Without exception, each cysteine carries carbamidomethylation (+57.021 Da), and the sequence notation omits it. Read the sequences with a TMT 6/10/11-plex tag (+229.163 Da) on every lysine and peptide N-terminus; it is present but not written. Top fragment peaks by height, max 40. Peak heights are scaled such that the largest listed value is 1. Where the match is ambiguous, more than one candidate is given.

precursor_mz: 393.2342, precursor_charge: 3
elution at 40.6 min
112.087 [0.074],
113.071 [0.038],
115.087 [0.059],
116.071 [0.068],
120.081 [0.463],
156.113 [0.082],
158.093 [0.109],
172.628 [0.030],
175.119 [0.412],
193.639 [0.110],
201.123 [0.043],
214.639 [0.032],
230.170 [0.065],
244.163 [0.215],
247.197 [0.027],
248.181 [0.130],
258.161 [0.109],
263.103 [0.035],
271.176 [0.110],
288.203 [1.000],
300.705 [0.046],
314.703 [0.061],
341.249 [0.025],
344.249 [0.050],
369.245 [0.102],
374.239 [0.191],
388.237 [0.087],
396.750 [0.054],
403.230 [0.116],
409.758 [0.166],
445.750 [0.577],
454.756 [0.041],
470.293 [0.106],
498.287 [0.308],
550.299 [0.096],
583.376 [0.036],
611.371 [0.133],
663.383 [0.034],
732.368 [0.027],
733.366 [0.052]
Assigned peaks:
- y(1) +R, 175.119
- y(2) +L, 288.203
- y(3) +D, 403.230
- y(4) +F, 550.299
- y(5) +L, 663.383
- b(1)++ +R, 193.639
- b(2)++ +E, 258.161
- b(3)++ +L, 314.703
- b(4)++ +F, 388.237
- b(5)++ +D, 445.750
- y(1)-NH3, 158.093
- y(2)-NH3, 271.176
- b(2)-NH3, 498.287
- b(3)-NH3, 611.371
- internal FD, 263.103
- Imm-R-NH3, 112.087
- Imm-F, 120.081
- cleaved tag, 230.170
Shortlist:
1. RELFDLR 0.99
Theoretical neutral mass: 1176.6818 Da; Precursor error: -0.9 ppm; Matched intensity: 71%; Protein: Large ribosomal subunit protein uL29 (rpmC, Q31L15); Position in protein: 26-32; Neutral mass: 1176.681 Da

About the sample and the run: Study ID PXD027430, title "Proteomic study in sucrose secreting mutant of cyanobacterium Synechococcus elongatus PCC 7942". Derived from Synechococcus elongatus PCC 7942 = FACHB-805. Recorded for this sample: strain: PCC 7942. Peptides were produced with trypsin as the protease. The mass spectrometer was Q Exactive HF.